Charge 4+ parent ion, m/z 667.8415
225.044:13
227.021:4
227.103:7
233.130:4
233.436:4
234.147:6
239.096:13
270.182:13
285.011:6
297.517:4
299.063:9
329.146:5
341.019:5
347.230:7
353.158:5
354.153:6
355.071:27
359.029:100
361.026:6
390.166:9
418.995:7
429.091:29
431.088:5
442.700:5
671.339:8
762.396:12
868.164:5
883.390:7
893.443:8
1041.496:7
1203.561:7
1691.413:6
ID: GIVLPAPYEIWPEYFMNSDVLSK
Confidence in the match: 90%
Could also be: none found
PTMs: none
Molecular formula: C127H186N26O35S
Precursor error: +2.8 ppm
Bonds covered: 6 of 22
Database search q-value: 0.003
Protein: Arylphorin (LOC113516268, Q24995)
Protein positions: 156-178
Species: Galleria mellonella
Residues the ladder does not order: G1-V3, L4-E13, Y14-F15, N17-V20, S22-K23
Assignments: y2 = 234.147; b3 = 270.182; y3 = 347.230; y7 = 762.396; y8 = 893.443; y10 = 1203.561

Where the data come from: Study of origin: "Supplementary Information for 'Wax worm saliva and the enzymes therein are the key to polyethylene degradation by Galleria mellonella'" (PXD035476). Sample from Galleria mellonella. Digestion: trypsin. Instrument used: Q Exactive HF.